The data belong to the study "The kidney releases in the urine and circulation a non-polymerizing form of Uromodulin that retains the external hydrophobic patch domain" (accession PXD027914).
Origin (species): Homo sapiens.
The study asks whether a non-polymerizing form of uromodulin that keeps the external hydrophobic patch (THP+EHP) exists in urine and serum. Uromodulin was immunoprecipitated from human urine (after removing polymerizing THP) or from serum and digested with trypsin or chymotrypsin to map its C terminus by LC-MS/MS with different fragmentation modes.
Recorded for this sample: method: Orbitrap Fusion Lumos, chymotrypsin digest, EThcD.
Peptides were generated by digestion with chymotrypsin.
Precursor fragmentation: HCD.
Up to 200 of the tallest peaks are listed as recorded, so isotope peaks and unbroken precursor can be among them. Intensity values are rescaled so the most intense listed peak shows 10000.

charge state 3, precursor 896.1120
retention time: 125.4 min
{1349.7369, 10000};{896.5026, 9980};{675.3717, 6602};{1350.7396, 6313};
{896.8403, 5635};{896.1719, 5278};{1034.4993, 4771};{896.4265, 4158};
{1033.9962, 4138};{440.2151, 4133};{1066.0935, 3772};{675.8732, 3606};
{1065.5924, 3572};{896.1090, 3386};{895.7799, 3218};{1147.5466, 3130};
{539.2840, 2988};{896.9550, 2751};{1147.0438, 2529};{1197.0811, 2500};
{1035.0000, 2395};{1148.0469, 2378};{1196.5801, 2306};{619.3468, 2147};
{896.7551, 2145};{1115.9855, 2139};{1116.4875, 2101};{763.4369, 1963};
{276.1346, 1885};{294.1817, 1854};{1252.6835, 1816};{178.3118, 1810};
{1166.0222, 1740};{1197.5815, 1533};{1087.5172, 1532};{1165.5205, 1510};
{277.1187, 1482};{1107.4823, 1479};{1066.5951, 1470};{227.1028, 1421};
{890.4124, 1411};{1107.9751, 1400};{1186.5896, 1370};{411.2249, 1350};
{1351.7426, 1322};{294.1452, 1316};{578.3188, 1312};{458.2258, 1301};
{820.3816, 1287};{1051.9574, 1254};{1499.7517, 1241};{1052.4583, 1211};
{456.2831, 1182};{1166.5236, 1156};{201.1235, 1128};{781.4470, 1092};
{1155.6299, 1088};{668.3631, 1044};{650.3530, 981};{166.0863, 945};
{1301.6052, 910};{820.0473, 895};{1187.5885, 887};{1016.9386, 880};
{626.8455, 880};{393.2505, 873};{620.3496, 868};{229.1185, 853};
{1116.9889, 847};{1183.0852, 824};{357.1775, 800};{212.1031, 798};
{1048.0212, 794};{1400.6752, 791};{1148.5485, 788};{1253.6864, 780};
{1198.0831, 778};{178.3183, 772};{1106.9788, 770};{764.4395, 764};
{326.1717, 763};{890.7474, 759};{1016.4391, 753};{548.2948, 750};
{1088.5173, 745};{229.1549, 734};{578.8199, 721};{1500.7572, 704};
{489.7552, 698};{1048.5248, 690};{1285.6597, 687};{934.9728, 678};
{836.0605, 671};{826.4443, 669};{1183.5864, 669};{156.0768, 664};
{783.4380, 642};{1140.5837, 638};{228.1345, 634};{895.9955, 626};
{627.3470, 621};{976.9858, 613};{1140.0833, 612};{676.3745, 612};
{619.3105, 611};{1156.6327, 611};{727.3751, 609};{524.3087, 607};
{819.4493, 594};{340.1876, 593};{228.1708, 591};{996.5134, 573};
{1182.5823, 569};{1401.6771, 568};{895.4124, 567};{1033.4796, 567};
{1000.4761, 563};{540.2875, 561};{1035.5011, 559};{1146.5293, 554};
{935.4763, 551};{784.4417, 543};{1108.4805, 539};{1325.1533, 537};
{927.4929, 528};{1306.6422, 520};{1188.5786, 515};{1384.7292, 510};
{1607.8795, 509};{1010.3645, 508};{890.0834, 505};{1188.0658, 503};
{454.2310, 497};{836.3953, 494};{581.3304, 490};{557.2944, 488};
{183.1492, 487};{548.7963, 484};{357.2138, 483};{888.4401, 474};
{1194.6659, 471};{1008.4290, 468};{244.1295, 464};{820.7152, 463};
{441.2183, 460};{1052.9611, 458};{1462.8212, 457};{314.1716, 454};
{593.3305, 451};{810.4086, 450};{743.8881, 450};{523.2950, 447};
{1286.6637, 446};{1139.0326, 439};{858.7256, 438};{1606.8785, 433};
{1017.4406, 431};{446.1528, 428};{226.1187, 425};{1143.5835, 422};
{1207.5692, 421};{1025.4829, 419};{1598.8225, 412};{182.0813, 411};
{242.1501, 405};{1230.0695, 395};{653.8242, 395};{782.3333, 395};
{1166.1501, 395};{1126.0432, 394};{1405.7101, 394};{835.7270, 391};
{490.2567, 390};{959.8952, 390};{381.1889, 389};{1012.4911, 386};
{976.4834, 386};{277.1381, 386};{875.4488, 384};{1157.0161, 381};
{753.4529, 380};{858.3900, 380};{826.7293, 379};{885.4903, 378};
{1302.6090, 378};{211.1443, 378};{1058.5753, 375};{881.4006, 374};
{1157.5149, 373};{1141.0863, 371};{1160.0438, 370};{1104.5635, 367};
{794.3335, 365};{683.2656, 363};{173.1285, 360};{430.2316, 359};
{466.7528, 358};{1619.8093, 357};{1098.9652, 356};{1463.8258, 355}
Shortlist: no peptide assigned